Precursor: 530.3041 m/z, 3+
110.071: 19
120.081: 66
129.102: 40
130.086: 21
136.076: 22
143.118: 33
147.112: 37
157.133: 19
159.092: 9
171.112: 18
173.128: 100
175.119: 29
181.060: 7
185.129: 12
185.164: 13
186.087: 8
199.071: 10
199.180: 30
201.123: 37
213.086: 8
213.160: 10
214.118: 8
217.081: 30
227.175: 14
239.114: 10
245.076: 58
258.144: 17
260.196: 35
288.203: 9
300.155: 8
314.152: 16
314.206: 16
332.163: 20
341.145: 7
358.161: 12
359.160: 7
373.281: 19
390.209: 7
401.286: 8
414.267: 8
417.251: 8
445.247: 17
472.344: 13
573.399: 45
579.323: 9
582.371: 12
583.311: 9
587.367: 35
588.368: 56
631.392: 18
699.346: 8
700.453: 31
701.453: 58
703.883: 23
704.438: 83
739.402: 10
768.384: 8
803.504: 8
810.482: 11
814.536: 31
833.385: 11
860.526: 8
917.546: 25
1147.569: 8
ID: SLGIETAGGVMTVLIK (prob. 0.75); alternatively SLGLETAGGVMTVLIK (prob. 0.25)
Measured neutral mass: 1587.890 Da
Fragment annotation (best match): {"129.102": "y1-H2O", "130.086": "y1-NH3", "147.112": "y1", "173.128": "a2", "186.087": "int(AGG)", "201.123": "b2", "214.118": "int(GGV)", "258.144": "b3", "260.196": "y2", "300.155": "int(GIE)", "314.152": "int(VMT-H2O)", "314.206": "int(TVL)", "332.163": "int(VMT)", "373.281": "y3", "445.247": "int(MTVL)", "472.344": "y4", "573.399": "y5", "583.311": "b6-H2O", "704.438": "y6", "768.384": "b9-H2O", "803.504": "y7", "860.526": "y8", "917.546": "y9"}

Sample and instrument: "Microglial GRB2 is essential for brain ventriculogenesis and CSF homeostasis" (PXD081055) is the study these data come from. The material is from Mus musculus. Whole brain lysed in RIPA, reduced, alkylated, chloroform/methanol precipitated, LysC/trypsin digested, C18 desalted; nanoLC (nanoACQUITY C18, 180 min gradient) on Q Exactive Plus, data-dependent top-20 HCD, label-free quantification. Sample conditions: material: whole brain; genotype: microglia-specific Grb2 knockout (Cx3cr1-Cre Grb2 fl/fl); health: hydrocephalus. Proteins were digested with trypsin. The instrument was Q Exactive Plus, and the fragmentation method was HCD.